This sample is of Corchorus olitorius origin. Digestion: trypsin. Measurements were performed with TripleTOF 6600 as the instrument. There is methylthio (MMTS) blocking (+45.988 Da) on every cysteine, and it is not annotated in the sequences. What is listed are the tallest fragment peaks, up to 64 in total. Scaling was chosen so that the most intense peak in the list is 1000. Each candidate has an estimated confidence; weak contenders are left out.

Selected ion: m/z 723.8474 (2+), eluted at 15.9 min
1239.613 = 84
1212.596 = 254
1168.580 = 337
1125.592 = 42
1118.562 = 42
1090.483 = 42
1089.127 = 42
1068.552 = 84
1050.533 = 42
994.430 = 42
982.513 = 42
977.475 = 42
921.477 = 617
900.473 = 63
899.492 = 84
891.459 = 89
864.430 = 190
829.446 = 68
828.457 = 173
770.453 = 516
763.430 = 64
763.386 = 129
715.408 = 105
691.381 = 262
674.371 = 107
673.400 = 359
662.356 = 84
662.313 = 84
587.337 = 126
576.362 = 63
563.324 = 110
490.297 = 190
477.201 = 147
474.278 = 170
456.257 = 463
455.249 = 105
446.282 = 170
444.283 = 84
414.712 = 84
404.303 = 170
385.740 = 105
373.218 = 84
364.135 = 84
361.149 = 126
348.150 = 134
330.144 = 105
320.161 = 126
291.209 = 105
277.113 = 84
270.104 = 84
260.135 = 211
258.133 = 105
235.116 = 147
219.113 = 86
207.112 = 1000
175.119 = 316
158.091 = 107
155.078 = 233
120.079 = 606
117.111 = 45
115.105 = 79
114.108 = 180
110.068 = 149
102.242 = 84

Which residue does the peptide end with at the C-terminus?
R, arginine.

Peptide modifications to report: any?
Negative.

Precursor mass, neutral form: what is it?
With 1.00728 as the proton mass, (m/z − 1.00728) × 2 = 1445.680 Da.

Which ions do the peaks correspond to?
y1 +R 175.12 | y4 +LTT 490.30 | y6 +GD 662.36 | y7 +T 763.39 | y8 +T 864.43 | y9 +G 921.48 | y10 +F 1068.55 | y11 +G 1125.59 | y12 +S 1212.60 | b2 +SF 235.12 | y1-NH3 158.09 | y5-H2O 587.34 | y10-H2O 1050.53 | b4-H2O 361.15 | a2 207.11 | immonium F 120.08

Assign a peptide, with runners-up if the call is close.
#1 SFSGFGTTGDLTTR 99%

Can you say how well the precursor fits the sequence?
That is an error of +1.1 ppm, since the calculated m/z is 723.8466.

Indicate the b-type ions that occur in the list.
b2.

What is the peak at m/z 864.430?
Ion: y8. m/z: 864.430. Corresponds to the last 8 residues (TTGDLTTR), charge 1+.